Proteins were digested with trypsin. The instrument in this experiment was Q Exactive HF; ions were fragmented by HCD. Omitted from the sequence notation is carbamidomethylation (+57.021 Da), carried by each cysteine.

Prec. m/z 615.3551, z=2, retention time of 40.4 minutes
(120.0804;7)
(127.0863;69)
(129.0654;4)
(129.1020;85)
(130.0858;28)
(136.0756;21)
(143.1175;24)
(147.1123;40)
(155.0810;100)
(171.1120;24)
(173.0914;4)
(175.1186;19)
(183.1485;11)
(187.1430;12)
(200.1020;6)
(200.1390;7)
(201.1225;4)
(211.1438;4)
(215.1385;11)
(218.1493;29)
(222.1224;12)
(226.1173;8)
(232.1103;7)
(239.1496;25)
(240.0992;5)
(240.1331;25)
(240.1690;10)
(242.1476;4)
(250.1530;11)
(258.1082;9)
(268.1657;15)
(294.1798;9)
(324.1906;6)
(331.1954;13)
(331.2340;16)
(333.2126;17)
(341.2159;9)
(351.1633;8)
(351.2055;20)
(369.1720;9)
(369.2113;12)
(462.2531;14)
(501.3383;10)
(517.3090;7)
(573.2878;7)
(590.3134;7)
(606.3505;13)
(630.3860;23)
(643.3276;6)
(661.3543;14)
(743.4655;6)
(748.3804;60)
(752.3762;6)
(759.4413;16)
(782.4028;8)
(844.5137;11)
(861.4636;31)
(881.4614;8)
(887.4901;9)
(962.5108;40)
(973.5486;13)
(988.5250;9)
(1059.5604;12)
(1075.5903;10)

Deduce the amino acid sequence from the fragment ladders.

The 2+ precursor at m/z 615.3551 corresponds to a neutral mass of 1228.696 Da.

From a start of water plus a proton (19.018), the y ions read from the C-terminal end:
y1 147.1123: +128.0945 = K
y2 218.1493: +71.0370 = A
y3 331.2340: +113.0847 = L/I
y5 501.3383: +170.1043 = a gap, perhaps A + V, or G + L/I
y6 630.3860: +129.0477 = E
y7 743.4655: +113.0795 = L/I
y8 844.5137: +101.0482 = T
y9 973.5486: +129.0349 = E
Between the last y ion and the whole peptide (MH+): 256.15 = a gap, perhaps K + Q

What the steps support is [gap 256.15]ETLE[gap 170.1043]LAK; they leave the rest open. L stands for leucine or isoleucine, which have the same mass.

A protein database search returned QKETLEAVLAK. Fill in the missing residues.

256.15 = QK (calculated 256.154)
170.1043 = AV (calculated 170.106)
Total: 1228.703 Da calculated, 1228.696 Da from the precursor.

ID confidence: near certain
Peak labels: y1 147.1123; y2 218.1493; y3 331.2340; y5 501.3383; y6 630.3860; y7 743.4655; y8 844.5137; y9 973.5486; y1-H2O 129.1020; y1-NH3 130.0858; y2-H2O 200.1390; y2-NH3 201.1225; b2-H2O 239.1496; b2-NH3 240.1331; b3-NH3 369.1720; b7-H2O 782.4028; b8-H2O 881.4614; prec-H2O^2+ 606.3505